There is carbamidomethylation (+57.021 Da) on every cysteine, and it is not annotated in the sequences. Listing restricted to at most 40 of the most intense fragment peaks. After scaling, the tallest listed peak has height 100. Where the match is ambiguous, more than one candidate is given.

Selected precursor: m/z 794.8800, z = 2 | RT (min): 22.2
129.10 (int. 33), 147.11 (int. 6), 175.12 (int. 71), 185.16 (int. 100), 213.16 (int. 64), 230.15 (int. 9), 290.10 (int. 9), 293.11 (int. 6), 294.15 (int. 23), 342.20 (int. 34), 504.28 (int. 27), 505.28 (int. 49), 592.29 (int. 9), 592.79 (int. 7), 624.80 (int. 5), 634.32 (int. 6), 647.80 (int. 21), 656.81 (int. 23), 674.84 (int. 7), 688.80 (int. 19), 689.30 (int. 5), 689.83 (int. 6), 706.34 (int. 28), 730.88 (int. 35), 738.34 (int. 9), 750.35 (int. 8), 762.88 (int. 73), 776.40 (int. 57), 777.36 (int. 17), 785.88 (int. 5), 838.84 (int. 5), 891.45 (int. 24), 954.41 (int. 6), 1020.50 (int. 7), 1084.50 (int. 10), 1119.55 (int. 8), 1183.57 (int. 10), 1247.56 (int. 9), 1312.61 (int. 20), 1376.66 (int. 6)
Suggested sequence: IVEYEKEM(ox)EKM(ox)K
Estimated confidence: 0.90
Modifications: oxidation on M8 and oxidation on M11 | Formula: C68H113N15O24S2 | Theoretical neutral mass: 1587.7524 Da | Share of listed intensity explained: 57% | Backbone bonds with an ion: 8 of 11 | Protein: ATP synthase peripheral stalk subunit d, mitochondrial (ATP5PD, O75947) | Residues: 112-123 | Precursor neutral mass: 1587.745 Da
Peak identities:
129.10 (int. 33) (y1-18), 147.11 (int. 6) (y1), 175.12 (int. 71) (n/a), 185.16 (int. 100) (a2), 213.16 (int. 64) (b2), 230.15 (int. 9) (y2-64), 290.10 (int. 9) (n/a), 293.11 (int. 6) (n/a), 294.15 (int. 23) (y2), 342.20 (int. 34) (b3), 504.28 (int. 27) (n/a), 505.28 (int. 49) (n/a), 592.29 (int. 9) (n/a), 592.79 (int. 7) (n/a), 624.80 (int. 5) (n/a), 634.32 (int. 6) (b5), 647.80 (int. 21) (n/a), 656.81 (int. 23) (y10-64(2+)), 674.84 (int. 7) (n/a), 688.80 (int. 19) (y10(2+)), 689.30 (int. 5) (n/a), 689.83 (int. 6) (n/a), 706.34 (int. 28) (y11-64(2+)), 730.88 (int. 35) (n/a), 738.34 (int. 9) (y11(2+)), 750.35 (int. 8) (n/a), 762.88 (int. 73) (p-64(2+)), 776.40 (int. 57) (n/a), 777.36 (int. 17) (n/a), 785.88 (int. 5) (p-18(2+)), 838.84 (int. 5) (n/a), 891.45 (int. 24) (b7), 954.41 (int. 6) (n/a), 1020.50 (int. 7) (n/a), 1084.50 (int. 10) (y8), 1119.55 (int. 8) (n/a), 1183.57 (int. 10) (y9-64), 1247.56 (int. 9) (y9), 1312.61 (int. 20) (y10-64), 1376.66 (int. 6) (n/a)

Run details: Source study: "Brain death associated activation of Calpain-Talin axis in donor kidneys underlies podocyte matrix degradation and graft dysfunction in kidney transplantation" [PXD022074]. The sample derives from Homo sapiens. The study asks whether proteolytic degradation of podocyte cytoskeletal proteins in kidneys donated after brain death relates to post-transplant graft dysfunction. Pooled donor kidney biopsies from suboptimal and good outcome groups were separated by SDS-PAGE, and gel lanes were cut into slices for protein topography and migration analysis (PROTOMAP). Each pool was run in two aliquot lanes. The sample: run type: fraction series; material: kidney cortex biopsy, pooled; fraction: gel slice 20. Proteins were proteolysed with trypsin. The experiment used Q Exactive HF as its mass spectrometer.